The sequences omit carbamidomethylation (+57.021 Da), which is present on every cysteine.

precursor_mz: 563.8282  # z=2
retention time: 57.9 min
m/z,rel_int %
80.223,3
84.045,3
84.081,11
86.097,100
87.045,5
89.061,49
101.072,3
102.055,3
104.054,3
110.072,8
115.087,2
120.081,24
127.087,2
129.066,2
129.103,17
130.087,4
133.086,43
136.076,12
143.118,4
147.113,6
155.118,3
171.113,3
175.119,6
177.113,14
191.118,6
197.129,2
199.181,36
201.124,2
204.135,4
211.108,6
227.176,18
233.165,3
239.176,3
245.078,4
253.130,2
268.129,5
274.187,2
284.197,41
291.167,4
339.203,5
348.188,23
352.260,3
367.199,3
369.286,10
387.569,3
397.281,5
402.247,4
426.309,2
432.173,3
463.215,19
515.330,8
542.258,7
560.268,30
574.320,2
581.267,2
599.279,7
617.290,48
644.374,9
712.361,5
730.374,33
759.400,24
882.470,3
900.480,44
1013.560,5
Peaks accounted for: imm L/I 86.097, y_7 617.290, y_10 900.480, b_3 284.197, a_2 199.181, y_8 730.374, y_6 560.268, y_4 348.188, y_5 463.215, b_2 227.176, y_1-H2O 129.103, imm K-NH3 84.081, a_4 369.286, y_6-H2O 542.258, y_7-H2O 599.279, y_1 147.113, b_4 397.281, y_11 1013.560, y_8-H2O 712.361, y_3 291.167, y_1-NH3 130.087, y_2 204.135, LG-CO internal 143.118, LG internal 171.113, y_10-H2O 882.470
Leading candidate: ILGLLGPN[+0.9840]GSGK (99%)
Modifications: deamidation on N8
Calculated monoisotopic mass: 1125.6394 Da
Intensity explained: 63%
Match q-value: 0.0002
Order not shown by the fragments: none

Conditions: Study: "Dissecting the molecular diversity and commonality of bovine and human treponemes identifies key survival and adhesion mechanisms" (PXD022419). Conditions of this sample: organism: Treponema phagedenis; material: cell pellet. Cleaved with trypsin. MS used: Q Exactive.